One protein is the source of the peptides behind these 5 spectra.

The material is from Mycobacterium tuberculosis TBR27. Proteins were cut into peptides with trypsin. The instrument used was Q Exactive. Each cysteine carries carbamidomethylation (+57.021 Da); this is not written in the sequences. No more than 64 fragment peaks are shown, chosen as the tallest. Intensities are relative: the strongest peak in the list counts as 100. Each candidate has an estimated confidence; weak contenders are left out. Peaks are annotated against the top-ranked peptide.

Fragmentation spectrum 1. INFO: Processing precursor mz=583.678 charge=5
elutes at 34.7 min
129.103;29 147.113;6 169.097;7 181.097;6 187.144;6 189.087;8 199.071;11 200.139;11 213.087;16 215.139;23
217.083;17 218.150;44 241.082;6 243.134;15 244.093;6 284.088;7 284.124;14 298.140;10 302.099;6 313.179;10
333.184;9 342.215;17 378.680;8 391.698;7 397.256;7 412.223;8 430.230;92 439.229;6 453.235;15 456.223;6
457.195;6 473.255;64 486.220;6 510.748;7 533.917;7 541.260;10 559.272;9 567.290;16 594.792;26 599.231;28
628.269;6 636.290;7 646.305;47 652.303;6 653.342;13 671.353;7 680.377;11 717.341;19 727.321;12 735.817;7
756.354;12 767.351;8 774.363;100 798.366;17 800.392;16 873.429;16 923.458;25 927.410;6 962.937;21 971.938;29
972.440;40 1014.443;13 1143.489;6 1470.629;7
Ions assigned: 774.363 is y(8) | 430.230 is y(4) | 473.255 is b(5) | 646.305 is y(6) | 218.150 is y(2) | 972.440 is b(19)++ 13C | 129.103 is y(1)-H2O | 971.938 is b(19)++ | 599.231 is PAEEGD internal | 962.937 is b(19)-H2O++ | 717.341 is y(7) | 217.083 is ES internal | 342.215 is b(4) | 873.429 is y(9) | 800.392 is b(8) | 213.087 is PD internal | 284.124 is PDA internal | 653.342 is b(7)-H2O | 756.354 is y(8)-H2O | 199.071 is ES-H2O internal | 200.139 is b(2) | 298.140 is PAE internal | 541.260 is y(5)-H2O | 559.272 is y(5) | 189.087 is ES-CO internal | 412.223 is y(4)-H2O | 378.680 is y(8)-H2O++ | 391.698 is b(8)-H2O++ | 169.097 is PA internal | 284.088 is EGD-H2O internal | 671.353 is b(7) | 147.113 is y(1) | 302.099 is EGD internal | 457.195 is PTEE internal
Best match: KAAAMPTEESEAKPAEEGDVVGASEPDAK
Posterior probability: 0.99
Next best: none in contention

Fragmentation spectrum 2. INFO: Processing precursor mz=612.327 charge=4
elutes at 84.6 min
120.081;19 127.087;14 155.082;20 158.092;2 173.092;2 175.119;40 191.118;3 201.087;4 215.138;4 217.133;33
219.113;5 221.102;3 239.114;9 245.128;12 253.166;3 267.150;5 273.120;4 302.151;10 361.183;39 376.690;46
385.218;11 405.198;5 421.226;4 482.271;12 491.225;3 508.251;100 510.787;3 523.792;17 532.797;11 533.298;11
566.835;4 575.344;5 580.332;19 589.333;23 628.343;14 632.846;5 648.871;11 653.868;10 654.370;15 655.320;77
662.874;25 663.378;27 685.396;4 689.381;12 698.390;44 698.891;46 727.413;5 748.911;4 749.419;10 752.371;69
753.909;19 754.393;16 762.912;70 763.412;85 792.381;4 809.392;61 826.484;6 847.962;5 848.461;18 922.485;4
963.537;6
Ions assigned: 508.251 is y(4) | 763.412 is b(13)++ 13C | 655.320 is y(5) | 762.912 is b(13)++ | 752.371 is y(6) | 809.392 is y(7) | 698.891 is b(12)++ 13C | 376.690 is y(6)++ | 698.390 is b(12)++ | 175.119 is y(1) | 361.183 is y(3) | 217.133 is PF-CO internal | 663.378 is b(11)++ 13C | 662.874 is b(11)++ | 589.333 is b(10)++ | 155.082 is GP internal | 120.081 is F immonium | 580.332 is b(10)-H2O++ | 753.909 is b(13)-H2O++ | 523.792 is b(9)-H2O++ | 754.393 is b(13)-NH3++ | 654.370 is b(11)-H2O++ 13C | 628.343 is b(5) | 127.087 is b(2)-NH3++ | 689.381 is b(12)-H2O++ | 245.128 is PF internal | 482.271 is b(8)++ | 385.218 is b(3) | 533.298 is b(9)++ 13C | 532.797 is b(9)++ | 302.151 is GPF internal | 653.868 is b(11)-H2O++ | 239.114 is HT internal | 963.537 is b(8) | 826.484 is b(7) | 847.962 is b(15)++ | 405.198 is y(7)++ | 219.113 is FA internal | 727.413 is b(6) | 273.120 is y(2)-NH3 | 201.087 is AE internal | 922.485 is y(8) | 215.138 is TL internal | 491.225 is y(4)-NH3 | 253.166 is b(2)-NH3 | 221.102 is HT-H2O internal | 191.118 is FA-CO internal | 173.092 is AE-CO internal | 158.092 is y(1)-NH3
Best match: LRDKDVVHTLFAEIGPFFADR
Posterior probability: 0.99
Next best: none in contention

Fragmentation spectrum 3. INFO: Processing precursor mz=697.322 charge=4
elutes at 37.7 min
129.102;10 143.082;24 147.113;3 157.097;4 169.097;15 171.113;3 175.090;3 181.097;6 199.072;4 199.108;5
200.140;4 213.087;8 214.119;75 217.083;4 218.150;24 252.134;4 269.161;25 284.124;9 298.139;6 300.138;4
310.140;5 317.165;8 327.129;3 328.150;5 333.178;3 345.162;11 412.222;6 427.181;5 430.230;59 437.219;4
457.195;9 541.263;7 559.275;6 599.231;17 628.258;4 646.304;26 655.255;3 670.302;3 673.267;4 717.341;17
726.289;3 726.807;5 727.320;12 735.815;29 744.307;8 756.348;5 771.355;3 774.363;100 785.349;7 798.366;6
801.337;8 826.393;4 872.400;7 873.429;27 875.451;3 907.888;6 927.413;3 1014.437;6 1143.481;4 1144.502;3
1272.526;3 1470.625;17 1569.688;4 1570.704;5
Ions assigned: 774.363 is y(8) | 214.119 is b(3) | 430.230 is y(4) | 873.429 is y(9) | 646.304 is y(6) | 218.150 is y(2) | 143.082 is b(2) | 599.231 is PAEEGD internal | 717.341 is y(7) | 169.097 is PA internal | 345.162 is b(4) | 129.102 is y(1)-H2O | 457.195 is PTEE internal | 284.124 is PDA internal | 213.087 is PD internal | 317.165 is a(4) | 801.337 is b(8) | 541.263 is y(5)-H2O | 412.222 is y(4)-H2O | 298.139 is PAE internal | 559.275 is y(5) | 181.097 is PT-H2O internal | 907.888 is b(18)++ | 199.108 is PT internal | 310.140 is PTE-H2O internal | 328.150 is PTE internal | 427.181 is PAEE internal | 756.348 is y(8)-H2O | 673.267 is PTEESE internal | 157.097 is VG internal | 200.140 is y(2)-H2O | 217.083 is ES internal | 300.138 is AMP internal | 199.072 is ES-H2O internal | 437.219 is y(9)++ | 171.113 is PT-CO internal | 333.178 is y(3) | 147.113 is y(1)
Best match: AAAMPTEESEAKPAEEGDVVGASEPDAK
Posterior probability: 0.99
Next best: none in contention

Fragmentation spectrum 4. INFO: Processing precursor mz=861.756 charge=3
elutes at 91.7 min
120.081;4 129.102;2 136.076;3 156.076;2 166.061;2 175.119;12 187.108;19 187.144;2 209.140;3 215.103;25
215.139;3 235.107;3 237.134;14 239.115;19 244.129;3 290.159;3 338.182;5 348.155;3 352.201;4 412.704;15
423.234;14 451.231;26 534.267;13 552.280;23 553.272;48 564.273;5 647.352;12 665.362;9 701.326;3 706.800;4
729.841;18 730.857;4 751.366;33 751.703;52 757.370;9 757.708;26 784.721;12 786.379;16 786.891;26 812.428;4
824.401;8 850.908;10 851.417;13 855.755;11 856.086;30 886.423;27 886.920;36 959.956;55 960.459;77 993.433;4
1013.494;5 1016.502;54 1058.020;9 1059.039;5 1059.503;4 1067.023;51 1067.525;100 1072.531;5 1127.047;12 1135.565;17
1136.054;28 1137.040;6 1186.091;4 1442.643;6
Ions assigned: 1067.525 is y(19)++ 13C | 960.459 is y(17)++ 13C | 959.956 is y(17)++ | 1016.502 is y(18)++ | 1067.023 is y(19)++ | 553.272 is y(5) | 886.920 is y(16)++ 13C | 856.086 is prec-NH3+++ | 1136.054 is y(20)++ 13C | 886.423 is y(16)++ | 451.231 is b(4) | 786.891 is y(14)++ 13C | 215.103 is b(2) | 552.280 is b(5) | 239.115 is HT internal | 187.108 is a(2) | 729.841 is y(13)++ | 1135.565 is y(20)++ | 786.379 is y(14)++ | 412.704 is y(7)++ | 237.134 is VH internal | 423.234 is a(4) | 534.267 is b(5)-H2O | 851.417 is y(15)++ 13C | 647.352 is b(6)-H2O | 1127.047 is y(20)-NH3++ | 175.119 is y(1) | 855.755 is prec-H2O+++ | 850.908 is y(15)++ | 1058.020 is y(19)-H2O++ | 665.362 is b(6) | 757.370 is y(20)+++ | 824.401 is y(7) | 338.182 is VHT internal | 352.201 is HTL internal | 993.433 is y(9)-NH3 | 120.081 is F immonium | 812.428 is b(7) | 701.326 is y(12)++ | 209.140 is VH-CO internal | 136.076 is Y immonium | 348.155 is FAE internal | 215.139 is TL internal | 187.144 is TL-CO internal
Best match: DVVHTLFAEIGPFFADRDGGYTR
Posterior probability: 0.99
Next best: none in contention

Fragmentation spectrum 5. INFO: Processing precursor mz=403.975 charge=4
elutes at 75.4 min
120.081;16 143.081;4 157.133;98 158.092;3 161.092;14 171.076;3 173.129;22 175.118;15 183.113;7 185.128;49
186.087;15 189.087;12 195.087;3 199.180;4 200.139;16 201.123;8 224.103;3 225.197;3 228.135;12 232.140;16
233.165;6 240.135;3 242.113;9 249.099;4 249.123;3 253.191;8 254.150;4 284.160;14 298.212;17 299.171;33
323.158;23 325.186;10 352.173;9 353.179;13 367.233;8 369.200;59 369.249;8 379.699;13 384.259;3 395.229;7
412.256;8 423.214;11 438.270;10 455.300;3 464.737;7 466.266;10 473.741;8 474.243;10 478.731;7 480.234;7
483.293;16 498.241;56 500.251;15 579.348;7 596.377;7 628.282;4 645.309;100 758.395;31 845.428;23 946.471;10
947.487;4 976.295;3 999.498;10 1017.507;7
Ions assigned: 645.309 is y(5) | 157.133 is a(2) | 369.200 is y(3) | 498.241 is y(4) | 185.128 is b(2) | 299.171 is LAN internal | 758.395 is y(6) | 845.428 is y(7) | 323.158 is y(5)++ | 173.129 is SL-CO internal | 298.212 is b(3) | 120.081 is F immonium | 232.140 is y(2) | 200.139 is NL-CO internal | 483.293 is b(5) | 175.118 is y(1) | 186.087 is AN internal | 500.251 is y(9)-H2O++ | 161.092 is TS-CO internal | 379.699 is y(6)++ | 189.087 is TS internal | 228.135 is NL internal | 423.214 is y(7)++ | 999.498 is y(9)-H2O | 466.266 is b(5)-NH3 | 946.471 is y(8) | 352.173 is y(3)-NH3 | 369.249 is b(4) | 412.256 is ILAN internal | 201.123 is SL internal | 473.741 is y(8)++ | 1017.507 is y(9) | 464.737 is y(8)-H2O++ | 596.377 is b(6) | 579.348 is b(6)-NH3 | 183.113 is SL-H2O internal | 480.234 is y(4)-H2O | 628.282 is y(5)-NH3 | 947.487 is y(8) 13C | 195.087 is HG internal | 171.076 is TS-H2O internal | 455.300 is a(5) | 158.092 is y(1)-NH3
Best match: AILANLATSLFEHGR
Posterior probability: 0.99
Next best: none in contention

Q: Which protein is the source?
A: Large ribosomal subunit protein bL17 (rplQ, P9WHD3).

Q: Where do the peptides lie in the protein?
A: AILANLATSLFEHGR (19-33), LRDKDVVHTLFAEIGPFFADR (70-90), DVVHTLFAEIGPFFADRDGGYTR (74-96), KAAAMPTEESEAKPAEEGDVVGASEPDAK (140-168), AAAMPTEESEAKPAEEGDVVGASEPDAK (141-168).

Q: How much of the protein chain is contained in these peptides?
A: Out of 180 residues, 71; that is 39%.